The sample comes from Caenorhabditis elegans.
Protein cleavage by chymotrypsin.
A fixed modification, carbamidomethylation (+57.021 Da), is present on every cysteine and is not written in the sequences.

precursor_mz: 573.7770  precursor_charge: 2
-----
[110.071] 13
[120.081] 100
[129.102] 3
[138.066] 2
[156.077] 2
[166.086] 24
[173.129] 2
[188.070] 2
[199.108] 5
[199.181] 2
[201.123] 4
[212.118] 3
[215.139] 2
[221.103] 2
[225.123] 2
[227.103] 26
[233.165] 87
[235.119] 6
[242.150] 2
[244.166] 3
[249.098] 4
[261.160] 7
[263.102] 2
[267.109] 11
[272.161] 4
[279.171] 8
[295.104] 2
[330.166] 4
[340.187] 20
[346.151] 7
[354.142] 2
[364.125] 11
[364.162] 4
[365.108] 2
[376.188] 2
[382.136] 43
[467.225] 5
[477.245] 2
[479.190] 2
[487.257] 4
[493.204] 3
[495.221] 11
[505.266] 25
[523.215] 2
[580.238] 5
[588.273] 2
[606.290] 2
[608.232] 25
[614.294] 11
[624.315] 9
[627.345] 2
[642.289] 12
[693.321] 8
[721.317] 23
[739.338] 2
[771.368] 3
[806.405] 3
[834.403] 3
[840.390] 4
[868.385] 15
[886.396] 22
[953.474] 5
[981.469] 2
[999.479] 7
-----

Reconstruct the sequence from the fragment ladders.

Taking the precursor at m/z 573.7770 with its charge of 2+, we get a neutral mass of 1145.539 Da.

y-ion series, C-terminus onward, starting at 19.018 (water plus a proton):
y1 166.086: +147.068 = F
y2 279.171: +113.085 = L/I
y4 505.266: +226.095 = a gap that could be E + P
y6 771.368: +266.102 = a gap that could be E + H
y7 886.396: +115.028 = D
y8 999.479: +113.083 = L/I
Step from the final y ion to the whole peptide (MH+): 147.07 = F

The b series is read from the N-terminus and starts from a proton (1.007):
b2 261.160: +260.153 = a gap that could be F + L/I
b3 376.188: +115.028 = D
b5 642.289: +266.101 = a gap that could be E + H
b6 739.338: +97.049 = P
b7 868.385: +129.047 = E
b8 981.469: +113.084 = L/I
Subtracting water and the last b ion from MH+: 147.07 = F

Reading, N- to C-terminus: FLD[266.101 Da]PELF (unresolved stretches are given as masses). L is written for L/I.

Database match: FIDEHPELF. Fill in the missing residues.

The gap of 266.101 is EH, calculated 266.102.
Its calculated mass is 1145.539 Da, and the precursor gives 1145.539.

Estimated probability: 0.99
Identified fragments:
110.071 imm(H)
120.081 imm(F)
166.086 y1
199.108 int(PE-CO)
227.103 int(PE)
233.165 a2
235.119 int(HP)
249.098 int(EH-H2O)
261.160 b2
267.109 int(EH)
279.171 y2
340.187 int(PEL)
346.151 int(EHP-H2O)
364.125 int(DEH-H2O)
364.162 int(EHP)
376.188 b3
382.136 int(DEH)
477.245 int(HPEL)
479.190 int(DEHP)
487.257 y4-H2O
493.204 int(EHPE)
495.221 int(IDEH)
505.266 y4
614.294 a5
624.315 y5-H2O
642.289 b5
739.338 b6
771.368 y6
840.390 a7
868.385 b7
886.396 y7
953.474 a8
981.469 b8
999.479 y8